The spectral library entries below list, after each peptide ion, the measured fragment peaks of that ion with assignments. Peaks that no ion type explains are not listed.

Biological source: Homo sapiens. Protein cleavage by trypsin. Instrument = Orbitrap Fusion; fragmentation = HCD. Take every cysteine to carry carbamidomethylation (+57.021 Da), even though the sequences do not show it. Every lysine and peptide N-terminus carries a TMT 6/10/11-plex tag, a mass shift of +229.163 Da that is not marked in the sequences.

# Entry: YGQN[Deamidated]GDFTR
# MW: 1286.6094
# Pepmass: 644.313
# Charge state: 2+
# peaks
- 120.081 | 15 = imm(F)
- 158.092 | 9 = y1-NH3
- 175.119 | 41 = y1
- 230.170 | 51 = tag ion
- 259.140 | 16 = y2-NH3
- 365.238 | 10 = a1
- 393.233 | 20 = b1
- 423.235 | 77 = y3
- 450.255 | 12 = b2
- 550.319 | 7 = a3
- 578.313 | 23 = b3
- 595.284 | 100 = y5
- 635.307 | 11 = prec-H2O²⁺
- 635.805 | 11 = prec-NH3²⁺
- 693.342 | 75 = b4
- 710.311 | 19 = y6
- 750.362 | 7 = b5
- 865.390 | 94 = b6
- 895.391 | 27 = y8
- 1012.457 | 16 = b7
$$$$
Estimated confidence: 99%

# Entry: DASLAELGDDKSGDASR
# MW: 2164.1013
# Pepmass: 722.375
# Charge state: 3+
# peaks
- 175.119 | 26 = y1
- 230.170 | 35 = tag ion
- 333.188 | 96 = y3
- 345.197 | 27 = b1
- 416.234 | 11 = b2
- 475.267 | 78 = y7²⁺
- 503.267 | 20 = b3
- 532.781 | 67 = y8²⁺
- 592.270 | 8 = y6
- 616.351 | 27 = b4
- 675.347 | 41 = y11²⁺
- 687.390 | 27 = b5
- 716.371 | 49 = prec-H2O³⁺
- 775.388 | 16 = y13²⁺
- 787.427 | 11 = b11²⁺
- 816.432 | 56 = b6
- 875.446 | 14 = y15²⁺
- 908.457 | 9 = b14-NH3²⁺
- 910.964 | 26 = y16²⁺
- 916.969 | 100 = b14²⁺
- 929.517 | 18 = b7
- 1101.564 | 33 = b9
- 1216.590 | 32 = b10
$$$$
Estimated confidence: 99%